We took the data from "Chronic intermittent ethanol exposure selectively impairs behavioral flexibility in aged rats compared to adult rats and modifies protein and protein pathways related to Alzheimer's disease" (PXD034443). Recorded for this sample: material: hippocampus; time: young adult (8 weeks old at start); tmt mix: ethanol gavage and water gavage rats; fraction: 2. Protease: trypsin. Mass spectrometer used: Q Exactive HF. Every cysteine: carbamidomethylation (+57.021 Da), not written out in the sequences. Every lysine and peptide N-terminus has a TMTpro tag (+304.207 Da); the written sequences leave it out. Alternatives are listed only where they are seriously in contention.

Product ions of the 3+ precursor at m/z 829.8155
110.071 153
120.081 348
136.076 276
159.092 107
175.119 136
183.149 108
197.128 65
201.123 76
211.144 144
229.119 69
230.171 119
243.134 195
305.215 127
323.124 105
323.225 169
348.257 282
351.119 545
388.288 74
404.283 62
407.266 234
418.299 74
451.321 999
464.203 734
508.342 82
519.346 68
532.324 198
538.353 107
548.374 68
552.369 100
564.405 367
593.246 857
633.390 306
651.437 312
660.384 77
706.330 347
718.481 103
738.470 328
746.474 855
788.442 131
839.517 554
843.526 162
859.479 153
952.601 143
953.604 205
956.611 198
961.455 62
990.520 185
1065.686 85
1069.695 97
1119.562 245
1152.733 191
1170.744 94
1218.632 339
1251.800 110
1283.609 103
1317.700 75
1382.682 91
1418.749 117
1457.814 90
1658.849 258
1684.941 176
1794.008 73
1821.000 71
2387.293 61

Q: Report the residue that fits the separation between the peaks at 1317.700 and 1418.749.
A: With a residue mass of 101.048, threonine (T) matches the gap of 101.049.

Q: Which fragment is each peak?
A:
175.119	y1
532.324	y4
660.384	y5
788.442	y6
859.479	y7
990.520	y8
1119.562	y9
1218.632	y10
1317.700	y11
1418.749	y12
519.346	b2
633.390	b3
746.474	b4
843.526	b5
956.611	b6
1069.695	b7
1170.744	b8
1152.733	b8-H2O
1251.800	b9-H2O
718.481	a4
120.081	F immonium
305.215	intact tag

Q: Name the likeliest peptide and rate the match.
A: TINIPLLTVVEMAQQPFLR - 98%